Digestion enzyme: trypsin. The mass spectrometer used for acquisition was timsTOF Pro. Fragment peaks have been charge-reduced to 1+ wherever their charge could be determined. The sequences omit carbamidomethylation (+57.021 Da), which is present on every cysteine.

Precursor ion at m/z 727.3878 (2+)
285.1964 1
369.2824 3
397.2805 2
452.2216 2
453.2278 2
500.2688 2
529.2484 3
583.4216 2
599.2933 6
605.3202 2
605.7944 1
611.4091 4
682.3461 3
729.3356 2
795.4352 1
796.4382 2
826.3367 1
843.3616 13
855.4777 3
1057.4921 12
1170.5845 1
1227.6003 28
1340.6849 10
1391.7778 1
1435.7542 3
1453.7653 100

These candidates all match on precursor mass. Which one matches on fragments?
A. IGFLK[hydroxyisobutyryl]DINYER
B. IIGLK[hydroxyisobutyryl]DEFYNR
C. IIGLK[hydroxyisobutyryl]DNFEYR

Answer: B, IIGLK[hydroxyisobutyryl]DEFYNR.

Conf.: 0.90
Ions assigned: a4+ at 369.28; b4+ at 397.28; y3+ at 452.22; internal-GLK[hydroxyisobutyryl]D at 500.27; y7++ at 529.25; y4+ at 599.29; y9-NH3++ at 605.79; b5+ at 611.41; y6-NH3+ at 826.34; y6+ at 843.36; b7+ at 855.48; y7+ at 1057.49; y8+ at 1170.58; y9+ at 1227.60; y10+ at 1340.68; prec+ at 1453.77